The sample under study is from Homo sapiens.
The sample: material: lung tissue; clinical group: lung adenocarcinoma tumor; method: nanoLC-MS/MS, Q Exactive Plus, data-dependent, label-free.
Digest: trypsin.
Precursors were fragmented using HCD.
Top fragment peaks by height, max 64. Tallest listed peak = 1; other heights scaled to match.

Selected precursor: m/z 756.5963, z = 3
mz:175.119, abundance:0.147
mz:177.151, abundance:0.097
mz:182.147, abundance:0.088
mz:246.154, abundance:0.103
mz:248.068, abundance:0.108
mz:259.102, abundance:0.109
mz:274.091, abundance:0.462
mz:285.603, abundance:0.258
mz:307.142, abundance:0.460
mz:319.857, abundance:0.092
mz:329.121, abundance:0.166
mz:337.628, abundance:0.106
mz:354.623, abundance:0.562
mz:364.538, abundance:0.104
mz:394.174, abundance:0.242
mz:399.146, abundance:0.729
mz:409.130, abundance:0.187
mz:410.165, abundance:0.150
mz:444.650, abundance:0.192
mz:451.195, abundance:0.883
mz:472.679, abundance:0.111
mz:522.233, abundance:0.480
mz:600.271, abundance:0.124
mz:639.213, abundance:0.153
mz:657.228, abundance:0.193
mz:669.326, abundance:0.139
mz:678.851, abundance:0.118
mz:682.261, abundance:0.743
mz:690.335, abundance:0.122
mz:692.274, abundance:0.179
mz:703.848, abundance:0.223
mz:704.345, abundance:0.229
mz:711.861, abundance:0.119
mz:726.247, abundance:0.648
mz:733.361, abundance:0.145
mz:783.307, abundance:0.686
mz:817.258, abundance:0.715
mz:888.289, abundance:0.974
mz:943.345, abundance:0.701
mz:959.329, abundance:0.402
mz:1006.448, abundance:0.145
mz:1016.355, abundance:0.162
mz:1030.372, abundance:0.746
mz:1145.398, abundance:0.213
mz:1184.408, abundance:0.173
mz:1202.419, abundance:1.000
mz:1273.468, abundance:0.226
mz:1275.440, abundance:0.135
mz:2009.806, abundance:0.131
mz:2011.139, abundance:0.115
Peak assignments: y2 307.142 | y3 394.174 | y4 451.195 | y5 522.233 | y6 682.261 | y7 783.307 | y8 943.345 | y9 1030.372 | y10 1145.398 | y11 1202.419 | y11-H2O 1184.408 | C[Carbamidomethyl]S internal 248.068
Match: [Carbamyl]-M[Oxidation]DPNC[Carbamidomethyl]SC[Carbamidomethyl]AAGDSC[Carbamidomethyl]TC[Carbamidomethyl]AGSC[Carbamidomethyl]K
Confidence: good, 90%
PTMs: carbamylation on the N-terminus, oxidation on M1, carbamidomethylation on C5, carbamidomethylation on C7, carbamidomethylation on C13, carbamidomethylation on C15 and carbamidomethylation on C19
Calculated mass: 2266.7476 Da
Error: +8.6 ppm
Intensity explained: 42%
Bonds covered: 10 of 19
From protein: Metallothionein-2 (MT2A, P02795)
Taxon: Homo sapiens